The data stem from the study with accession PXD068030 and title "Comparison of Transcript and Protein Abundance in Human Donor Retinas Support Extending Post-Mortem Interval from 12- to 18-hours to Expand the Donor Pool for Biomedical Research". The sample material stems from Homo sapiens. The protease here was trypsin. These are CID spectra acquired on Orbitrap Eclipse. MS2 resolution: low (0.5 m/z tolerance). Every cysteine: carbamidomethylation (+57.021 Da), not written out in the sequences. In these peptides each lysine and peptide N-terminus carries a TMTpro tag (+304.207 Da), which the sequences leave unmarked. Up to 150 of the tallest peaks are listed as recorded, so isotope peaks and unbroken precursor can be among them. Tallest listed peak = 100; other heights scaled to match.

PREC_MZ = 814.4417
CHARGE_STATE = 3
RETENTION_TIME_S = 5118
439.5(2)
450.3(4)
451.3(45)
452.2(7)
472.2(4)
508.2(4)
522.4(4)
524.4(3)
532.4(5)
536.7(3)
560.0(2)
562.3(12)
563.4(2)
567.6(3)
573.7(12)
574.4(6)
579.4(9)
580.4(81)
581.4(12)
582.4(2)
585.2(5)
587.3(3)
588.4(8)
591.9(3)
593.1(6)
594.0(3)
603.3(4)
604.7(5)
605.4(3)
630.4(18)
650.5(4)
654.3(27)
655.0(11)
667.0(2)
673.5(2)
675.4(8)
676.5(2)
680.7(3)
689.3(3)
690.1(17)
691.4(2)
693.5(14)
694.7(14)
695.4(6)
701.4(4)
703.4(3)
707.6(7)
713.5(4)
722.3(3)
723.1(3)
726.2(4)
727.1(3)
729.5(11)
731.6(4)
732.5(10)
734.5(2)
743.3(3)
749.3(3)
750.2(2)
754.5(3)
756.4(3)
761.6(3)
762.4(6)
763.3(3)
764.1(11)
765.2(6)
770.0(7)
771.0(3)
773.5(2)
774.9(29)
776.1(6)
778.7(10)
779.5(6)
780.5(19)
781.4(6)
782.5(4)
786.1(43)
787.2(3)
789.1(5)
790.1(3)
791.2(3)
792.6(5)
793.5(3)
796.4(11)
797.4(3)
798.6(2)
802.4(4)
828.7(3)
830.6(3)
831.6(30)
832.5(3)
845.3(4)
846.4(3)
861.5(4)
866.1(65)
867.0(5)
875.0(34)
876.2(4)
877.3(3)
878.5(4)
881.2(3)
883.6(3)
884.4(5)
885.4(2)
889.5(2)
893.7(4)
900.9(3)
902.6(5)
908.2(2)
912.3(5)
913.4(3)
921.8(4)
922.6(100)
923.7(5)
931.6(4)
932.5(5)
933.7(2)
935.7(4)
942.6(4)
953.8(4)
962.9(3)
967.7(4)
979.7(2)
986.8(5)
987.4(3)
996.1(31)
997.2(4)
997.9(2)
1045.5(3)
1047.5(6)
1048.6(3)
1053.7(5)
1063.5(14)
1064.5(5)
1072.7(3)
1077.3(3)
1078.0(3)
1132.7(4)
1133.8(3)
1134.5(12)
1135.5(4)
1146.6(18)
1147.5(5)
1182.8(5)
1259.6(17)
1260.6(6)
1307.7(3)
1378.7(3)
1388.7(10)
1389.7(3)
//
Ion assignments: 451.3 y1, 452.2 y1 M+1, 562.3 b3, 563.4 b3 M+1, 573.7 b9 2+, 580.4 y2, 581.4 y2 M+1, 630.4 b10 2+, 675.4 b4, 693.5 y3, 732.5 b5, 774.9 b12 2+, 780.5 y4, 781.4 y4 M+1, 831.6 b13 2+, 861.5 b6, 866.1 b14-H2O 2+, 875.0 b14 2+, 893.7 y5, 922.6 b15-H2O 2+, 932.5 b7, 933.7 b7 M+1, 996.1 b16 2+, 1047.5 b8, 1048.6 b8 M+1, 1146.6 b9, 1147.5 b9 M+1, 1259.6 b10, 1260.6 b10 M+1, 1388.7 b11, 1389.7 b11 M+1
Match: EGALGEADVIECLSLEK
ID confidence: secure
Also possible: none
Mods: only the fixed ones
Monoisotopic mass: 2440.3016 Da
Matched intensity: 52%
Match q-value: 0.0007
Organism: Homo sapiens
Measured neutral mass: 2440.303 Da
Residues the ladder does not order: E1-A3